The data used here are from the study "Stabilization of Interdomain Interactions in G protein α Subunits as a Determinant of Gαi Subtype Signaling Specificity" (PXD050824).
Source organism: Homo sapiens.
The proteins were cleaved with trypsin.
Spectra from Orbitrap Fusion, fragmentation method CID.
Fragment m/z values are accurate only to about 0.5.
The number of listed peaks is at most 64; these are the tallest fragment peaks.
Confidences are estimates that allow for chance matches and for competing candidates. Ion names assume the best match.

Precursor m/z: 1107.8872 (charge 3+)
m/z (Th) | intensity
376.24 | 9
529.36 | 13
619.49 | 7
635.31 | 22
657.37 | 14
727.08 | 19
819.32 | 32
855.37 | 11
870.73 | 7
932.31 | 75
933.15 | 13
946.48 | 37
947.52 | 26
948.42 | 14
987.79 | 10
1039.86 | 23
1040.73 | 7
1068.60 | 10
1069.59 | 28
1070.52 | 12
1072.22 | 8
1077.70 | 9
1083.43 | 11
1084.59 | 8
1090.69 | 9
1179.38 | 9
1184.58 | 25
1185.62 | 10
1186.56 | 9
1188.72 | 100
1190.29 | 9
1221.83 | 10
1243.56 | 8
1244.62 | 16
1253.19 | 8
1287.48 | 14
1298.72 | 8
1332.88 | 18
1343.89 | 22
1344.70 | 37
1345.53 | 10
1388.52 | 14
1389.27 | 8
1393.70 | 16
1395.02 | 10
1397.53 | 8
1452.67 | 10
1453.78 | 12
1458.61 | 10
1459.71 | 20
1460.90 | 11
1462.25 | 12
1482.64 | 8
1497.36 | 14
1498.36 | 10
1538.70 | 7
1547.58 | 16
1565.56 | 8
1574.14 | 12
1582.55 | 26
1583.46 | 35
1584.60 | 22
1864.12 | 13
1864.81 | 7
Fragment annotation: 376.24 -> y1 | 635.31 -> y3 | 1452.67 -> y8 | 727.08 -> y8^2 | 819.32 -> y10^2 | 932.31 -> y12^2 | 1039.86 -> y14^2 | 1188.72 -> y17^2 | 1253.19 -> y18^2 | 1397.53 -> y20^2 | 1497.36 -> y22^2 | 529.36 -> b3 | 657.37 -> b4 | 946.48 -> b6 | 1243.56 -> b9 | 1459.71 -> b11 | 1393.70 -> b21^2 | 1538.70 -> b12-H2O | 947.52 -> b6 isotope | 1460.90 -> b11 isotope
Peptide call: (+229.16)-VAEQC(+57.02)EPAESQ(+0.98)PEALSEK(+229.16)EDVC(+57.02)K(+229.16) (50%)
Neutral mass: 3320.640 Da